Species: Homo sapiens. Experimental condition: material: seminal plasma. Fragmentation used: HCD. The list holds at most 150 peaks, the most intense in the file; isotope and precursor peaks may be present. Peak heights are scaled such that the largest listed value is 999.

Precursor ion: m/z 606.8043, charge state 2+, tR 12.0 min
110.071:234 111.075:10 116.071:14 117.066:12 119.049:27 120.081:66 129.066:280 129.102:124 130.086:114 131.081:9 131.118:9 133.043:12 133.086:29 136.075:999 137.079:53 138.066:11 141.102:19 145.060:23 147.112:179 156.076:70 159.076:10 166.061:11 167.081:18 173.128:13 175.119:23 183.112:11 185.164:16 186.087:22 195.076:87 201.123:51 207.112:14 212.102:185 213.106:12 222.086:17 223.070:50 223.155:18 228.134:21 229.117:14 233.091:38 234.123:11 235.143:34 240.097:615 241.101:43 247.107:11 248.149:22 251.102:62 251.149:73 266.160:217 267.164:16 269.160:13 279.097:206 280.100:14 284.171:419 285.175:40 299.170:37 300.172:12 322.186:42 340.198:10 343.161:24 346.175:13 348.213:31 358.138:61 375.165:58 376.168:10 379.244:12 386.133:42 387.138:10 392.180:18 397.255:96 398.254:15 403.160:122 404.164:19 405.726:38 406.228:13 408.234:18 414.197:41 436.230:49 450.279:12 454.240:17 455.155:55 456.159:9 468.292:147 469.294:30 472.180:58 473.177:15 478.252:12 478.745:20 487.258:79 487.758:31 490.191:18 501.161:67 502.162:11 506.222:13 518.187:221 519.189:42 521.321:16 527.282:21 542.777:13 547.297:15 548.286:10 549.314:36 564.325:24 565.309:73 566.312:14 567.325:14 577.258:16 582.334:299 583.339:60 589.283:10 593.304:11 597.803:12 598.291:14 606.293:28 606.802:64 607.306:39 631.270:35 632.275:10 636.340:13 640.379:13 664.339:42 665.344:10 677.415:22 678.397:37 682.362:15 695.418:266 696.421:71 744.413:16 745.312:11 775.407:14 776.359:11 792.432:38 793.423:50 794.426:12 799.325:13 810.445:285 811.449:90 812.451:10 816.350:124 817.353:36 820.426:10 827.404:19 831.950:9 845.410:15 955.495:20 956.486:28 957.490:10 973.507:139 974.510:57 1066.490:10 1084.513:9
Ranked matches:
1. (pyro)-QQYDLNALHK (confidence 0.99)
Calculated mass: 1211.5935 Da
Bond coverage: 8 of 9
Precursor neutral mass: 1211.594 Da
Residues the ladder does not order: Q1-Q2
Peak identities:
110.071,H immonium
111.075,H immonium iso1
129.102,y1-H2O
130.086,y1-NH3
136.075,Y immonium
137.079,Y immonium iso1
147.112,y1
186.087,int(NA)
201.123,int(DL-CO)
212.102,a2
213.106,a2 iso1
222.086,b2-H2O
223.070,b2-NH3
223.155,int(LH-CO)
228.134,int(LN)
229.117,int(DL)
240.097,b2
241.101,b2 iso1
251.102,int(YD-CO)
251.149,int(LH)
266.160,y2-H2O
267.164,y2-H2O iso1
279.097,int(YD)
280.100,int(YD) iso1
284.171,y2
285.175,y2 iso1
299.170,int(LNA)
300.172,int(LNA) iso1
322.186,int(ALH)
343.161,int(DLN)
348.213,y6²⁺
375.165,a3
376.168,a3 iso1
379.244,y3-H2O
386.133,b3-NH3
387.138,b3-NH3 iso1
392.180,int(YDL)
397.255,y3
398.254,y3 iso1
403.160,b3
404.164,b3 iso1
405.726,y7²⁺
406.228,y7²⁺ iso1
414.197,int(DLNA)
436.230,int(NALH)
450.279,y4-H2O
468.292,y4
469.294,y4 iso1
478.252,y8-H2O²⁺
478.745,y8-NH3²⁺
487.258,y8²⁺
487.758,y8²⁺ iso1
490.191,a4
501.161,b4-NH3
502.162,b4-NH3 iso1
506.222,int(YDLN)
518.187,b4
519.189,b4 iso1
542.777,y9-NH3²⁺
565.309,y5-NH3
566.312,y5-NH3 iso1
582.334,y5
583.339,y5 iso1
597.803,prec-H2O²⁺
598.291,prec-NH3²⁺
606.802,prec²⁺
607.306,prec²⁺ iso1
631.270,b5
632.275,b5 iso1
678.397,y6-NH3
695.418,y6
696.421,y6 iso1
745.312,b6
792.432,y7-H2O
793.423,y7-NH3
794.426,y7-NH3 iso1
799.325,b7-NH3
810.445,y7
811.449,y7 iso1
812.451,y7 iso2
816.350,b7
817.353,b7 iso1
955.495,y8-H2O
956.486,y8-NH3
957.490,y8-NH3 iso1
973.507,y8
974.510,y8 iso1
1066.490,b9